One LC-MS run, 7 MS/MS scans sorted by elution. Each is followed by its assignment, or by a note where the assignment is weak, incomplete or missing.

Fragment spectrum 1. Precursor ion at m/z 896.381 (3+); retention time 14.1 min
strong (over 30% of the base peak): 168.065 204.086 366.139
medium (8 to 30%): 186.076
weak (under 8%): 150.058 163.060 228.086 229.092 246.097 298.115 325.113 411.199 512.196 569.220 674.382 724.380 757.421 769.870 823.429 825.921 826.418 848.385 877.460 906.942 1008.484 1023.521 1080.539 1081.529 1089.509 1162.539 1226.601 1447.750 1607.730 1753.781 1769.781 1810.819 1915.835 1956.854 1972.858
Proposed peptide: none found

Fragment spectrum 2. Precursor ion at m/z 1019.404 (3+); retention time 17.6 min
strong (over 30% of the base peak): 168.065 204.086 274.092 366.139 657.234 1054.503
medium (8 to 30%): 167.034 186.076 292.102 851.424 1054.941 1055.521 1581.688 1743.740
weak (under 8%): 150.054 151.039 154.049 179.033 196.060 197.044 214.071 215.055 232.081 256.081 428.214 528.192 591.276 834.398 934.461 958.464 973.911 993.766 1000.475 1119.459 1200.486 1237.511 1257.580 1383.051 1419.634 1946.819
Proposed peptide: no confident match

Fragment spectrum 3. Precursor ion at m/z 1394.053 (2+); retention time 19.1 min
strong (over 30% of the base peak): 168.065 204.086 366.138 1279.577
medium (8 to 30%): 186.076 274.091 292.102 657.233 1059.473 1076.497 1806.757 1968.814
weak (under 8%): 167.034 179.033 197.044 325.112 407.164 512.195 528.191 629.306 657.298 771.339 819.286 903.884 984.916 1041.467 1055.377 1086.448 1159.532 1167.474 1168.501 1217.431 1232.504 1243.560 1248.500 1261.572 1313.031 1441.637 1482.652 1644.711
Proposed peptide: unknown

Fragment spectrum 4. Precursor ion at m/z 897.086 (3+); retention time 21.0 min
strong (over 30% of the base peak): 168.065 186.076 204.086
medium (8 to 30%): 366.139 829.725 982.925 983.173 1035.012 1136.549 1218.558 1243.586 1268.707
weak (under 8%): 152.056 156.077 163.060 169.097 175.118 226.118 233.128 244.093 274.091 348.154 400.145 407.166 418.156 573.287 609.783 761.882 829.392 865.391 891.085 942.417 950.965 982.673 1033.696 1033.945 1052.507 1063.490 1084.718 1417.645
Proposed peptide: no reliable match

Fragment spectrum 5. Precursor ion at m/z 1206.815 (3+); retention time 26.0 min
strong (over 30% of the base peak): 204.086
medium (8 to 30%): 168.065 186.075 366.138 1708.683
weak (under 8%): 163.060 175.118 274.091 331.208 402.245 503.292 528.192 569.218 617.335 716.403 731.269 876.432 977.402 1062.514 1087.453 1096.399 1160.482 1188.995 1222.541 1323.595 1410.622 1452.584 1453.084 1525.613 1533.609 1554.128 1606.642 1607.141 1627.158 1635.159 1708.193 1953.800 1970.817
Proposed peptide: no reliable match

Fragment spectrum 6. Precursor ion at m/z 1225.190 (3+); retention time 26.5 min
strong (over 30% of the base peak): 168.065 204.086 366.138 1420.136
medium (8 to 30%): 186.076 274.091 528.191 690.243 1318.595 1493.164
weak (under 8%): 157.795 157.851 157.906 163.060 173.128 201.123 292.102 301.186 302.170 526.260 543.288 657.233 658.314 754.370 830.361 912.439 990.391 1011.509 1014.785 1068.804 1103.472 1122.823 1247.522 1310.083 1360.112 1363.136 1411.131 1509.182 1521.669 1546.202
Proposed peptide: not identified

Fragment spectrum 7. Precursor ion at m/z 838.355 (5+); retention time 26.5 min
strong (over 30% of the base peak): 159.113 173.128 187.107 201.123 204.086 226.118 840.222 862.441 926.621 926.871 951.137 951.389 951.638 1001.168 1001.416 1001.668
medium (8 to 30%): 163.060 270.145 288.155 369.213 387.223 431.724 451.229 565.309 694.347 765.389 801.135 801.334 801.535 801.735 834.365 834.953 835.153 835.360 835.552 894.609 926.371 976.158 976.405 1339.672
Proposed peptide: no confident match

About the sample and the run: The peptides result from digestion with trypsin. Fragmentation technique: HCD.